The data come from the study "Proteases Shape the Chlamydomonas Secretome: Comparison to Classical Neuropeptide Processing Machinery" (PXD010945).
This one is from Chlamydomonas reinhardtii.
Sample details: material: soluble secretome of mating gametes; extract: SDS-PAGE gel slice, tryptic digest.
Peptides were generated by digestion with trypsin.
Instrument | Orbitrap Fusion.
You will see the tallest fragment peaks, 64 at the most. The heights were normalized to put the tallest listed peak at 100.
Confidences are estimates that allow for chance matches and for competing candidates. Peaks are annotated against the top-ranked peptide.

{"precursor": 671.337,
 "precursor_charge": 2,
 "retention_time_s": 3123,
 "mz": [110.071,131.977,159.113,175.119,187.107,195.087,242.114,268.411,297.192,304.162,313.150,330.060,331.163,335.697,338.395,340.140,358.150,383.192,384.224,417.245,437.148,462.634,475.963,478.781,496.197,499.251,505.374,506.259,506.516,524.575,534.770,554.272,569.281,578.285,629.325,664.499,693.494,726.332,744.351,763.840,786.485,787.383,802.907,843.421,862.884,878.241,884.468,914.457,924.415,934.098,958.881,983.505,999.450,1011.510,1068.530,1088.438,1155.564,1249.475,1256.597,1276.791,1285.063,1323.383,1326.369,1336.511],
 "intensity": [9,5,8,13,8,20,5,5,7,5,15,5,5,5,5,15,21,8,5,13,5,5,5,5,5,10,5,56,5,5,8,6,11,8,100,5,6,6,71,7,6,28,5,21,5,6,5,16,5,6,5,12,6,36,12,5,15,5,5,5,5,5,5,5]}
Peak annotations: {"175.12": "y1 +R", "304.16": "y2 +E", "417.25": "y3 +L", "629.33": "y5 +PD", "744.35": "y6 +D", "843.42": "y7 +V", "914.46": "y8 +A", "1011.51": "y9 +P", "506.26": "y9(2+)", "1068.53": "y10 +G", "534.77": "y10(2+)", "1155.56": "y11 +S", "578.29": "y11(2+)", "187.11": "b2 +VS", "331.16": "b4 +SG", "499.25": "b6 +PA", "569.28": "y11-H2O(2+)", "313.15": "b4-H2O", "159.11": "a2", "242.11": "internal SGP", "383.19": "internal PAVD"}
Interpretation: VSSGPAVDPDLER
Estimated confidence: very strong
Molecular formula: C56H92N16O22; Bond coverage: 10 of 12; From protein: RWD domain-containing protein (CHLRE_03g201776v5, A0A2K3DZN2); Location: 126-138; Observed mass: 1340.659 Da; Order not fixed by the main ion series: V1-S2, P9-D10